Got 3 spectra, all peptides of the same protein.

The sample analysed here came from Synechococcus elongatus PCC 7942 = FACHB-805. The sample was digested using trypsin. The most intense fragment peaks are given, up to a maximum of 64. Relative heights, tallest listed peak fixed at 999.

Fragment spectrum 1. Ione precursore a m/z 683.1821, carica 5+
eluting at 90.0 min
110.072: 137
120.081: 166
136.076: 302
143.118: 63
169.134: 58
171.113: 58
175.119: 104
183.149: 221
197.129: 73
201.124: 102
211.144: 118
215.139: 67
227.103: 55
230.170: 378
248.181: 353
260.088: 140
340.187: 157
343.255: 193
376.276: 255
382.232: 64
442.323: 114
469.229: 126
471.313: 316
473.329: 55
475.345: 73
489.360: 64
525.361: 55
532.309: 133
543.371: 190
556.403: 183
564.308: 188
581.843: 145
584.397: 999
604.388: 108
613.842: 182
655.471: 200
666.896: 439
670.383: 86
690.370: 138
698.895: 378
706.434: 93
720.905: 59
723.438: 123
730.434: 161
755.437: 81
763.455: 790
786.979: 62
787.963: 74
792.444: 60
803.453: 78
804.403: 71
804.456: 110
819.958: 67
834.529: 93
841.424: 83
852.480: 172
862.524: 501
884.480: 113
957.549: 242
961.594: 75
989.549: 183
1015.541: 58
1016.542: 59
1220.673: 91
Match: (+229.16)-LVTYGVVSGDITPIEEIGIVGVREM(+15.99)YK(+229.16) (99%)
Fragment annotation: y1 (376.276), y7++ (564.308), y8++ (613.842), y9++ (670.383), y10++ (698.895), y11++ (755.437), y12++ (819.958), y13++ (884.480), y15++ (989.549), b1 (343.255), b2 (442.323), b3 (543.371), b4 (706.434), b5 (763.455), b6 (862.524), b7 (961.594), b10 (1220.673), y7-CH4SO++ (532.309), y8-CH4SO++ (581.843), y10-CH4SO++ (666.896), y11-CH4SO++ (723.438), y12-CH4SO++ (787.963), y13-CH4SO++ (852.480), y15-CH4SO++ (957.549), b3-H2O (525.361), a6 (834.529), internal SGD (260.088), internal PIE (340.187), internal PIEE (469.229), imm Y (136.076), whole tag (230.170)

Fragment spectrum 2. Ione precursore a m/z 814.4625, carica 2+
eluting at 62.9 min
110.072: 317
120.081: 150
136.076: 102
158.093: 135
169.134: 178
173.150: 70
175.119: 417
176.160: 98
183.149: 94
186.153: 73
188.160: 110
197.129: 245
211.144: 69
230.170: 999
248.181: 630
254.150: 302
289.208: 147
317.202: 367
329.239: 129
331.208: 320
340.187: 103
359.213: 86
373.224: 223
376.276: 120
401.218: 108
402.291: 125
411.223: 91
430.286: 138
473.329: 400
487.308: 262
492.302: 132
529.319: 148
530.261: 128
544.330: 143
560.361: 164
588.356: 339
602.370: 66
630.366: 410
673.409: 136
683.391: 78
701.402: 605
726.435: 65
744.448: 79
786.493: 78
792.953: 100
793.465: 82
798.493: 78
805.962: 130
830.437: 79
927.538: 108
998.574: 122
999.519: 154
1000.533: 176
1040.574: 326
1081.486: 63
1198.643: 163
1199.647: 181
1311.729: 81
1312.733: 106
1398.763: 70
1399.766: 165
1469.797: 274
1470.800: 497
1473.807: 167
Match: (+229.16)-SLGTPIEAVAEGVR (99%)
Fragment annotation: y1 (175.119), y3 (331.208), y7 (701.402), y8 (830.437), y10 (1040.574), y12 (1198.643), y13 (1311.729), b1 (317.202), b2 (430.286), b3 (487.308), b4 (588.356), b6 (798.493), b7 (927.538), b8 (998.574), y1-NH3 (158.093), y7-H2O (683.391), a1 (289.208), a2 (402.291), a4 (560.361), internal PIE (340.187), internal PIEA (411.223), whole tag (230.170), y12 isotope (1199.647), y13 isotope (1312.733)

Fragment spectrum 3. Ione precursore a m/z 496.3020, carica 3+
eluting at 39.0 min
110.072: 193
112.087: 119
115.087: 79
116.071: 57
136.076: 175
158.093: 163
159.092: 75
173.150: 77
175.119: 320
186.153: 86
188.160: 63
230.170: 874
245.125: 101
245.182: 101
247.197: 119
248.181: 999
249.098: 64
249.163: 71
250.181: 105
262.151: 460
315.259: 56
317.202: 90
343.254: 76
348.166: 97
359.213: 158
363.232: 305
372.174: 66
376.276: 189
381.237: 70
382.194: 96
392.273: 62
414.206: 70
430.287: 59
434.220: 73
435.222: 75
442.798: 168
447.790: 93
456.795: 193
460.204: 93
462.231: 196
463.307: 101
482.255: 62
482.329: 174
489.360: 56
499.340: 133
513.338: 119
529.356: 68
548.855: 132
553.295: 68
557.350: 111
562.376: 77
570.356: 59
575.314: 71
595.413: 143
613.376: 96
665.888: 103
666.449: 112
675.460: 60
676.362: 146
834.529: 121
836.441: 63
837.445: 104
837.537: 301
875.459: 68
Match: (+229.16)-LRIAQTIAESR (99%)
Fragment annotation: y1 (175.119), y2 (262.151), y4 (462.231), y5 (575.314), y6 (676.362), y8 (875.459), b1 (343.254), b2++ (250.181), b6++ (456.795), b7++ (513.338), b8++ (548.855), b9++ (613.376), y1-NH3 (158.093), y2-NH3 (245.125), b2-NH3 (482.329), b3-NH3 (595.413), b4-NH3 (666.449), b6-H2O++ (447.790), a1 (315.259), imm R-NH3 (112.087), whole tag (230.170)

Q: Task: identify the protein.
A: Allophycocyanin alpha chain (apcA, P06112, Synechococcus sp.).

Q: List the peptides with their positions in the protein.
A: LRIAQTIAESR (37-47), LVTYGVVSGDITPIEEIGIVGVREMYK (91-117), SLGTPIEAVAEGVR (118-131).

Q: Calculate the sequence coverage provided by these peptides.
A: They cover 32% of the protein, 52 of its 161 residues.